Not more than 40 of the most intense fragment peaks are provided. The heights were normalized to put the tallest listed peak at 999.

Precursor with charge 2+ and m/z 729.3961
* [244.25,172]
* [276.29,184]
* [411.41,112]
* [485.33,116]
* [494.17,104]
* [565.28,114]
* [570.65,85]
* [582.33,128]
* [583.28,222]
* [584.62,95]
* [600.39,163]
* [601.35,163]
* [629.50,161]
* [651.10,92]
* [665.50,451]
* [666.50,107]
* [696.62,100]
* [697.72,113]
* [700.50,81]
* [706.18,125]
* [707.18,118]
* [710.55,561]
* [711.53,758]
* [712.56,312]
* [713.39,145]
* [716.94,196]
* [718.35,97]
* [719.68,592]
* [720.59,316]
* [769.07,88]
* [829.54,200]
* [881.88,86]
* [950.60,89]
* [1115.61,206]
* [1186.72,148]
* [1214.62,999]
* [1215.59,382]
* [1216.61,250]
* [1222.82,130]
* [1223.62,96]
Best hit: IRDMIAEASQVPK, high, 98%
Modifications: none | Molecular formula: C62H108N18O20S | Theoretical neutral mass: 1456.7708 Da | Precursor error: +4.7 ppm | Matched intensity: 27% | Cleavages seen: 3 of 12 | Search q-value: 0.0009 | From protein: Large ribosomal subunit protein mL62 (Mrpl58, Q8R035) | Location: 154-166 | Measured neutral mass: 1456.778 Da | Residues the ladder does not order: I1-A6, E7-Q10, P12-K13
Explained peaks: y2 at 244.25, b5 or y6 at 629.50, b6 at 700.50, y8 or b7 at 829.54, b10 at 1115.61, a11 at 1186.72, b11 at 1214.62, b11 13C at 1215.59

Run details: The sample under study is from Mus musculus. Sample conditions: run type: fraction series; material: brain; extract: whole proteome, in-gel tryptic digest; fraction: 11. The protease here was trypsin. Instrument: LTQ Orbitrap (fragmentation by CID). Low-resolution MS/MS; allow 0.5 m/z on fragment masses.